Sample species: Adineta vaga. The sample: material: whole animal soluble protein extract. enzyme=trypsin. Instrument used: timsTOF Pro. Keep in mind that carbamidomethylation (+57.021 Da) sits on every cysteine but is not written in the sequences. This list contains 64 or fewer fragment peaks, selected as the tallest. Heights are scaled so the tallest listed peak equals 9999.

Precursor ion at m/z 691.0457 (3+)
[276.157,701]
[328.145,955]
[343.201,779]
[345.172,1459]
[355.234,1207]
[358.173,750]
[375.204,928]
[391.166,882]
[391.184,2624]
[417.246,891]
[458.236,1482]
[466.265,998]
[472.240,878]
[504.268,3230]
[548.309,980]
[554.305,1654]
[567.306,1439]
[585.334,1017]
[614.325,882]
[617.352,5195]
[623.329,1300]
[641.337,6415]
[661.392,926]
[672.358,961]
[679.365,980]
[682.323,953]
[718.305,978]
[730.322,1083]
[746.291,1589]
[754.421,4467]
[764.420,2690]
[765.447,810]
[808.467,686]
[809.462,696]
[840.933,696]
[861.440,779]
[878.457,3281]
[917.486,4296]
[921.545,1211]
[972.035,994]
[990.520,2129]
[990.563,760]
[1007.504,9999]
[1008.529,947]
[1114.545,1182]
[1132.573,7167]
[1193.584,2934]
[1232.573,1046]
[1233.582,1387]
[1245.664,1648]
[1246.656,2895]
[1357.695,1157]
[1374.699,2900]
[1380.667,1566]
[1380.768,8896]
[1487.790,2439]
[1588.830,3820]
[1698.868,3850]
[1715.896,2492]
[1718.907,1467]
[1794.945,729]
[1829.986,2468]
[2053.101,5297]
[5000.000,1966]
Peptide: QLIQTLELSQYLSHIER
Estimated confidence: 99%
Alternative assignments: nothing close
PTMs: none; Calculated monoisotopic mass: 2070.1110 Da; Explained intensity: 37%
Peaks accounted for: 417.246 is y3+, 554.305 is y4+, 641.337 is y5+, 754.421 is y6+, 917.486 is y7+, 1132.573 is y9+, 1245.664 is y10+, 623.329 is y10++, 1374.699 is y11+, 1487.790 is y12+, 1588.830 is y13+, 1829.986 is y15+, 972.035 is y16++, 355.234 is b3+, 614.325 is y10-H2O++, 1698.868 is y14-H2O+, 466.265 is b4-NH3+, 921.545 is b8-H2O+, 343.201 is int IQT, 472.240 is int QTLE